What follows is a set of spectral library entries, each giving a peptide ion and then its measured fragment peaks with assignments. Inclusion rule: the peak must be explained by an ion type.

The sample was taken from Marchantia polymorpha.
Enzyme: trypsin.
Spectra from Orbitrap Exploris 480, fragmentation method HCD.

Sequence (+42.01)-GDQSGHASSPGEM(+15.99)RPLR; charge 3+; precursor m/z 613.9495
175.119/19% <y1>;
215.066/30% <b2>;
312.700/21% <y5-64^2+>;
343.124/11% <b3>;
344.699/12% <y5^2+>;
385.254/12% <y3>;
499.912/8% <y14^3+>;
541.289/39% <y10-64^2+>;
573.288/20% <y10^2+>;
576.809/72% <y11-64^2+>;
580.938/8% <y16^3+>;
592.617/100% <p-64^3+>;
596.238/15% <a6>;
608.279/11% <p-17^3+>;
608.807/42% <y11^2+>;
624.234/18% <b6>;
645.337/24% <y12-64^2+>;
673.849/41% <y13-64^2+>;
677.335/12% <y12^2+>;
695.272/9% <b7>;
705.847/23% <y13^2+>;
717.364/52% <y14-64^2+>;
749.362/19% <y14^2+>
How sure: confident

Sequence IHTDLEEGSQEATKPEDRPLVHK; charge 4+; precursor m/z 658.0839
129.102/83% <y1-18>;
130.086/18% <y1-17>;
147.113/29% <y1>;
217.082/20% <TD internal>;
223.155/23% <a2>;
230.150/16% <TK internal>;
251.150/100% <b2>;
266.161/13% <y2-18>;
284.172/21% <y2>;
330.165/13% <TDL internal>;
352.197/15% <b3>;
432.755/12% <y7^2+>;
467.224/15% <b4>;
545.803/32% <y9^2+>;
580.309/20% <b5>;
609.849/16% <y10^2+>;
660.375/24% <y11^2+>;
695.892/41% <y12^2+>;
709.350/36% <b6>;
751.410/15% <y13-18^2+>;
751.906/17% <y13-17^2+>;
760.415/34% <y13^2+>;
815.931/19% <y14-17^2+>;
838.394/12% <b7>;
887.962/12% <y16-17^2+>;
895.416/17% <b8>;
896.476/26% <y16^2+>;
952.479/14% <y17-17^2+>;
960.991/27% <y17^2+>;
1025.513/14% <y18^2+>;
1072.589/13% <y9-18>;
1090.599/67% <y9>
How sure: confident

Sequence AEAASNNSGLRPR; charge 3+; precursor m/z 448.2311
143.081/8% <AA internal>;
159.076/4% <AS internal>;
173.092/67% <a2>;
175.119/6% <y1>;
201.087/45% <b2>;
255.145/4% <y2-17>;
272.124/8% <b3>;
272.171/9% <y2>;
343.208/4% <y6^2+>;
400.229/7% <y7^2+>;
411.245/4% <y3-17>;
457.251/12% <y8^2+>;
492.255/5% <y9-17^2+>;
500.767/45% <y9^2+>;
527.280/3% <y10-18^2+>;
527.775/6% <y10-17^2+>;
536.285/44% <y10^2+>;
562.798/6% <y11-18^2+>;
563.292/12% <y11-17^2+>;
571.804/100% <y11^2+>;
581.350/8% <y5-17>;
627.319/8% <y12-18^2+>;
636.325/10% <y12^2+>;
668.384/8% <y6-17>;
685.410/3% <y6>;
782.426/6% <y7-17>;
983.498/5% <y9-17>
How sure: confident

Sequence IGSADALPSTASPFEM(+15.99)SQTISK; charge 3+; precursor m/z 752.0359
120.081/26% <imm(F)>;
129.102/28% <y1-18>;
130.086/24% <y1-17>;
147.113/39% <y1>;
171.113/21% <b2>;
185.092/24% <PS internal>;
217.133/38% <PF-28 internal>;
234.144/92% <y2>;
245.127/27% <PF internal>;
331.124/21% <GSAD internal>;
347.229/19% <y3>;
357.177/20% <PSTA internal>;
374.171/20% <PFE internal>;
426.197/54% <b5-18>;
444.210/43% <b5>;
448.276/33% <y4>;
497.235/50% <b6-18>;
515.245/71% <b6>;
592.285/100% <y10^2+>;
600.334/28% <a7>;
610.319/39% <b7-18>;
628.330/82% <b7>;
635.802/19% <y11^2+>;
636.302/20% <y11^2+ isotope>;
663.368/39% <y6>;
810.401/48% <y7>;
895.450/26% <b10-18>;
939.445/50% <y8>;
1022.512/24% <y9-64>;
1086.503/41% <y9>;
1119.570/58% <y10-64>;
1183.565/80% <y10>;
1270.590/30% <y11>
How sure: confident

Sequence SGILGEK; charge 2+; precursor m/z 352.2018
129.102/29% <y1-18>;
130.086/20% <y1-17>;
143.118/16% <GI-28 internal>;
145.060/23% <b2>;
147.112/44% <y1>;
159.076/5% <GE-28 internal>;
171.112/14% <GI internal>;
187.071/6% <GE internal>;
199.180/9% <IL-28 internal>;
227.175/5% <IL internal>;
230.150/3% <a3>;
240.134/9% <b3-18>;
258.144/32% <b3>;
276.155/13% <y2>;
284.196/4% <GIL internal>;
300.155/7% <LGE internal>;
315.165/5% <y3-18>;
333.176/73% <y3>;
428.249/4% <b5>;
446.260/100% <y4>;
559.344/21% <y5>;
616.365/34% <y6>
How sure: confident